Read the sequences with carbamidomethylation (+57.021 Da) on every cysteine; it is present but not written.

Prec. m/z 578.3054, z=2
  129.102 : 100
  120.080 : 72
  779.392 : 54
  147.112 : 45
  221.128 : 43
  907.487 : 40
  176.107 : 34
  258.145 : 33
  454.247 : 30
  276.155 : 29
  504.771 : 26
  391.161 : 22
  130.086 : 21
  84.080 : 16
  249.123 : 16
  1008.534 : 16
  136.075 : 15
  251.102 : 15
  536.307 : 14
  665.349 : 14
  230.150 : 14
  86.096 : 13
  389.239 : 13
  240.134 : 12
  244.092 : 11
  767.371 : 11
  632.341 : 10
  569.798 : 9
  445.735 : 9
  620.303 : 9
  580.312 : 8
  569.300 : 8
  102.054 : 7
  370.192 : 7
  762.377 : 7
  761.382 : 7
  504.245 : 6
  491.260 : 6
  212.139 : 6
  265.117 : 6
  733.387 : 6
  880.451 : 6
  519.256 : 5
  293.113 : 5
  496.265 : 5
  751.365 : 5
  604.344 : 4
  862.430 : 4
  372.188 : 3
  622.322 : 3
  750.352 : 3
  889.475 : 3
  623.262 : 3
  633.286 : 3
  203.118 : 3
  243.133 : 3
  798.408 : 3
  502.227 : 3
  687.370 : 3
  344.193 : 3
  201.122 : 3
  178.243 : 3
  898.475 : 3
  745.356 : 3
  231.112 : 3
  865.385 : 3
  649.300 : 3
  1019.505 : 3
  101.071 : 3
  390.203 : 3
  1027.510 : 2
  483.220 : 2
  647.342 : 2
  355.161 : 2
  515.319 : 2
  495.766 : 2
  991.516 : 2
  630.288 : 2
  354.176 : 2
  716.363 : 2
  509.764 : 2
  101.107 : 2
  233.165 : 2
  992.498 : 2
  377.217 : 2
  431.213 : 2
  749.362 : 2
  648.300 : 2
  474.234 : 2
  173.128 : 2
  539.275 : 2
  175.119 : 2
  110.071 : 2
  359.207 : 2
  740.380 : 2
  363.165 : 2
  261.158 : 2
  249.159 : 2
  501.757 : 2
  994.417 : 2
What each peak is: 147.112 (y1 +K), 276.155 (y2 +E), 389.239 (y3 +I), 536.307 (y4 +F), 665.349 (y5 +E), 779.392 (y6 +N), 390.203 (y6^2), 907.487 (y7 +K), 454.247 (y7^2), 1008.534 (y8 +T), 504.771 (y8^2), 249.123 (b2 +FT), 377.217 (b3 +K), 491.260 (b4 +N), 620.303 (b5 +E), 767.371 (b6 +F), 880.451 (b7 +I), 129.102 (y1-H2O), 130.086 (y1-NH3), 258.145 (y2-H2O), 647.342 (y5-H2O), 761.382 (y6-H2O), 889.475 (y7-H2O), 445.735 (y7-NH3^2), 991.516 (y8-NH3), 495.766 (y8-H2O^2), 231.112 (b2-H2O), 359.207 (b3-H2O), 474.234 (b4-NH3), 749.362 (b6-H2O), 750.352 (b6-NH3), 221.128 (a2), 569.300 (precursor-H2O^2), 212.139 (internal-TK-H2O), 230.150 (internal-TK), 233.165 (internal-FI-CO), 243.133 (internal-IE), 244.092 (internal-NE), 261.158 (internal-FI), 344.193 (internal-TKN), 354.176 (internal-KNE-H2O), 372.188 (internal-KNE), 391.161 (internal-NEF), 504.245 (internal-NEFI), 519.256 (internal-KNEF), 84.080 (imm. K-NH3), 86.096 (imm. L/I), 101.107 (imm. K), 102.054 (imm. E), 120.080 (imm. F), 569.798 (precursor-H2O^2 iso1)
Best match: FTKNEFIEK
Est. probability: 99%
Formula: C54H82N12O16
Calculated monoisotopic mass: 1154.5972 Da
Precursor mass error: -0.8 ppm
Observed mass: 1154.596 Da

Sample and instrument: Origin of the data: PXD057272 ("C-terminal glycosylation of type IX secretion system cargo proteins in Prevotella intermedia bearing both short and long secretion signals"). Organism of origin: Prevotella intermedia ATCC 25611 = DSM 20706. Conditions of this sample: strain: ATCC 25611; medium: brain-heart infusion and tryptic soy broth with hemin, vitamin K and cysteine; time: 24 h growth. Protease for the digest: trypsin. Recorded on Orbitrap Fusion Lumos.